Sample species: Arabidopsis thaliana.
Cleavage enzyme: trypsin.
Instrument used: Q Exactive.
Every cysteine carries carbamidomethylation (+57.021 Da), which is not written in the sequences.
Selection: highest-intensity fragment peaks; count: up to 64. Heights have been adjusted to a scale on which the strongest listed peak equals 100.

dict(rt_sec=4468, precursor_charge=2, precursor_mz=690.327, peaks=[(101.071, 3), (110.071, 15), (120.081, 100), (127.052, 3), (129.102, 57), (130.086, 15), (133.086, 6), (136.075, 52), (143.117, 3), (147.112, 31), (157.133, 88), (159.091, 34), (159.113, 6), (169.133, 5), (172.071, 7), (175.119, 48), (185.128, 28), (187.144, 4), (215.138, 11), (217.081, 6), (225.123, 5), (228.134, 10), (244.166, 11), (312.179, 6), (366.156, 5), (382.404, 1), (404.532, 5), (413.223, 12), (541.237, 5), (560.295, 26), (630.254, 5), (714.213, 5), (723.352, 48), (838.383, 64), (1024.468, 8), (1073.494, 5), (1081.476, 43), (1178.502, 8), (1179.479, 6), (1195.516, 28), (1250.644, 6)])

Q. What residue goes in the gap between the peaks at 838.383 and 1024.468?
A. The gap comes to 186.085. The residue that fits is tryptophan (W), residue mass 186.079.

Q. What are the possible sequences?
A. {"ALNGWDYFTHR": "99%"}

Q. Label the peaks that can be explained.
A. y1+ (175.119); y2+ (312.179); y3+ (413.223); y4+ (560.295); y5+ (723.352); y6+ (838.383); y7+ (1024.468); y8+ (1081.476); y8++ (541.237); y9+ (1195.516); b2+ (185.128); y9-NH3+ (1178.502); a2+ (157.133); NG internal (172.071); LN internal (228.134); H immonium (110.071); F immonium (120.081); Y immonium (136.075); W immonium (159.091)

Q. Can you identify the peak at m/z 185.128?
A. m/z 185.128 is labelled b2+, which refers to the first 2 residues (AL), charge 1+.